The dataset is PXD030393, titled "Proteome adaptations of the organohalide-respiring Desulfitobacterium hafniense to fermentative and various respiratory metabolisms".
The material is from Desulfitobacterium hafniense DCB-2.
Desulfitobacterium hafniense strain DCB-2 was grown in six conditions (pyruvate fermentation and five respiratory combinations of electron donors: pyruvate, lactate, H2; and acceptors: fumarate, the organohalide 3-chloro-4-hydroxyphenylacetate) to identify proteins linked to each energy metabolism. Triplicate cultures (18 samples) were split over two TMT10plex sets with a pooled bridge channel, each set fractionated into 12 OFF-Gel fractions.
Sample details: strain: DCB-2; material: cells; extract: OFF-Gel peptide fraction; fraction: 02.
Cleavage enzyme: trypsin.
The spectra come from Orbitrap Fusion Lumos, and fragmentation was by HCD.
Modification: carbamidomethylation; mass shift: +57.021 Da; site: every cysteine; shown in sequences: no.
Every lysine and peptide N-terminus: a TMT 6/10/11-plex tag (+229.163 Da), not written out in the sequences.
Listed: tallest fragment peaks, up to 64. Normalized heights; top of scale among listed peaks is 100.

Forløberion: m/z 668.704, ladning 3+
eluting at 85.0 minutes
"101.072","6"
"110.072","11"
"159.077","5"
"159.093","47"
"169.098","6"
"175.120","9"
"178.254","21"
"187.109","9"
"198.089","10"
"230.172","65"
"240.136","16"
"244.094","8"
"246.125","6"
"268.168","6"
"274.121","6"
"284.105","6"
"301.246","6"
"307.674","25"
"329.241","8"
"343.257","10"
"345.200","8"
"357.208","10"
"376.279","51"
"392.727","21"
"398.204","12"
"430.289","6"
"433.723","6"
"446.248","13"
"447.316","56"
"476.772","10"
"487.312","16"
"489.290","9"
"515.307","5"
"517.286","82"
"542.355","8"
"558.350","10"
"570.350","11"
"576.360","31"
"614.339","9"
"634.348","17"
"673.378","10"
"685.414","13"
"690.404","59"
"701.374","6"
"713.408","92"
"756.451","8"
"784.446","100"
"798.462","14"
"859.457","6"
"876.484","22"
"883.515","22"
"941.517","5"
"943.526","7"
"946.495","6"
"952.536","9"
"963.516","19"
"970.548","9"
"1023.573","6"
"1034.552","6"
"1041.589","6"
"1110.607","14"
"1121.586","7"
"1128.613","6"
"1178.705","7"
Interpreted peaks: 376.279 [y1]; 447.316 [y2]; 576.360 [y3]; 690.404 [y4]; 876.484 [y5]; 963.516 [y6]; 1034.552 [y7]; 1121.586 [y8]; 345.200 [b1]; 446.248 [b2]; 517.286 [b3]; 614.339 [b4]; 713.408 [b5]; 784.446 [b6]; 883.515 [b7]; 970.548 [b8]; 1041.589 [b9]; 1128.613 [b10]; 430.289 [y2-NH3]; 558.350 [y3-H2O]; 673.378 [y4-NH3]; 859.457 [y5-NH3]; 946.495 [y6-NH3]; 952.536 [b8-H2O]; 1023.573 [b9-H2O]; 1110.607 [b10-H2O]; 489.290 [a3]; 685.414 [a5]; 756.451 [a6]; 159.077 [SA internal]; 169.098 [AP internal]; 187.109 [VS internal]; 244.094 [NE internal]; 246.125 [SW-CO internal]; 268.168 [APV internal]; 274.121 [SW internal]; 159.093 [immonium W]; 230.172 [tag ion]
Best hit: DTAPVAVSASWNEAK (confidence 0.99)
Elemental formula: C83[13C]8H144N20[15N]2O28; Calculated mass: 2003.0730 Da; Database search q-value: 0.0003; Source protein: Putative cell wall binding repeat 2-containing protein (Dhaf_4483, B8FWI6); Residues: 344-358; Specificity: one end was not made by the enzyme; Stretches of unproven order: none